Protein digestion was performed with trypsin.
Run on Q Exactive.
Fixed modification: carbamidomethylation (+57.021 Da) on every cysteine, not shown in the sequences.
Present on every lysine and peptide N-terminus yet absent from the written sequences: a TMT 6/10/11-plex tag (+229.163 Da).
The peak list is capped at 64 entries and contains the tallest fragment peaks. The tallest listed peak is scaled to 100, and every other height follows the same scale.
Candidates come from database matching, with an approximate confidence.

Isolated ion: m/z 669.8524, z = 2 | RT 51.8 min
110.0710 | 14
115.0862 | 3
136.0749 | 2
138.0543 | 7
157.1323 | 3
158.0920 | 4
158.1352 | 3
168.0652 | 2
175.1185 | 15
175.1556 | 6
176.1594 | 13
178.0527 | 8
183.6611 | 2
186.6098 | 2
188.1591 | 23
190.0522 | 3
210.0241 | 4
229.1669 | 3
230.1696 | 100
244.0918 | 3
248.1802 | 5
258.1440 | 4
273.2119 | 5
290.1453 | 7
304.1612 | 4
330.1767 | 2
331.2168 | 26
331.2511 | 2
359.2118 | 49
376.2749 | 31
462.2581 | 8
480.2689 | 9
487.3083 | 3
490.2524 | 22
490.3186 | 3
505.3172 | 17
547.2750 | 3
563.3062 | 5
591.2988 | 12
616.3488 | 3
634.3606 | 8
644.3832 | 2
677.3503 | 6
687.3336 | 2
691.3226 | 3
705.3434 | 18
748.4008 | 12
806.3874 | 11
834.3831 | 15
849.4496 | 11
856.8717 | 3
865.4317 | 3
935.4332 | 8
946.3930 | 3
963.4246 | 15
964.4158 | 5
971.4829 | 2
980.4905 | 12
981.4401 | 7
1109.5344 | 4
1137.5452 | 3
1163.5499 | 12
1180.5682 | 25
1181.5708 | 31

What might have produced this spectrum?
EMTNEEK
Posterior probability: 99%
Runners-up: none

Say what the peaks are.
whole tag = 230.1696, internal NE = 244.0918, a1 = 331.2168, b1 = 359.2118, y1 = 376.2749, a2 = 462.2581, y2-H2O = 487.3083, b2 = 490.2524, y2 = 505.3172, a3 = 563.3062, b3 = 591.2988, y3-H2O = 616.3488, y3 = 634.3606, a4 = 677.3503, b4-H2O = 687.3336, b4 = 705.3434, y4 = 748.4008, a5 = 806.3874, b5 = 834.3831, y5 = 849.4496, a6 = 935.4332, b6-NH3 = 946.3930, b6 = 963.4246, y6 = 980.4905

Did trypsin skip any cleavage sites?
It has none.

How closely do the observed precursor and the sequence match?
Theoretical m/z 669.8524; mass error 0.0 ppm.

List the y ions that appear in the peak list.
y1, y2, y3, y4, y5 and y6.

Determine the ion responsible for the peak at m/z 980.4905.
The identity of the m/z 980.4905 peak is y6: the last 6 residues (MTNEEK), charge 1+.